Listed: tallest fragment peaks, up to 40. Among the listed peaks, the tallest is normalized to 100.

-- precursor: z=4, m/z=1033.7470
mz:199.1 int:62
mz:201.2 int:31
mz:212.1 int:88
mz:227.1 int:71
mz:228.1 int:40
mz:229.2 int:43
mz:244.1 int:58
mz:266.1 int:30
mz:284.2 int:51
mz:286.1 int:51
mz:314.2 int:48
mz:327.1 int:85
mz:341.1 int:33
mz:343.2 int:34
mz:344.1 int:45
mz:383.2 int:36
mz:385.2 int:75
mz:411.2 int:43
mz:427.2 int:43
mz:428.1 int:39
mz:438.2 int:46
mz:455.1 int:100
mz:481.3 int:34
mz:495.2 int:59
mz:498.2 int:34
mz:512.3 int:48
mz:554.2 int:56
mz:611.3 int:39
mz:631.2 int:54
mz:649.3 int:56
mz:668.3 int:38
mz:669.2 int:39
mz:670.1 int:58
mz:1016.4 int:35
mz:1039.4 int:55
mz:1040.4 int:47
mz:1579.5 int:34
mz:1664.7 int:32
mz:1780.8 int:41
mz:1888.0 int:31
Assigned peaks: {"y2+ +HK": 284.2, "y3+ +T": 385.2, "y6++ +AND": 343.2, "y9+ +GHC[Carbamidomethyl]": 1039.4, "y15+": 1664.7, "b2+ +II": 227.1, "b3+ +N": 341.1, "b4+ +N": 455.1, "b5+ +G": 512.3, "b6+ +V": 611.3, "y2-H2O+": 266.1, "b4-NH3+": 438.2, "b5-NH3+": 495.2, "a2+": 199.1, "y9+ isotope": 1040.4}
Ranked matches:
#1 IINNGVPESSFTLSIVPNDQVDQPDSQVVGHC[Carbamidomethyl]ANDTHK: very likely, 90%
Monoisotopic mass: 4130.9604 Da
Cleavages seen: 10 of 37
Protein: Uncharacterized protein YnfD (ynfD, P76172)
Taxon: Escherichia coli

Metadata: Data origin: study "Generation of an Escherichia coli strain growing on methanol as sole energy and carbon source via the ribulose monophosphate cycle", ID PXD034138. The sample was sourced from Escherichia coli. Recorded for this sample: material: cells. Proteins were subjected to digestion with trypsin. Measurements were performed with Orbitrap Fusion Lumos as the instrument. MS2 resolution: low (0.5 m/z tolerance).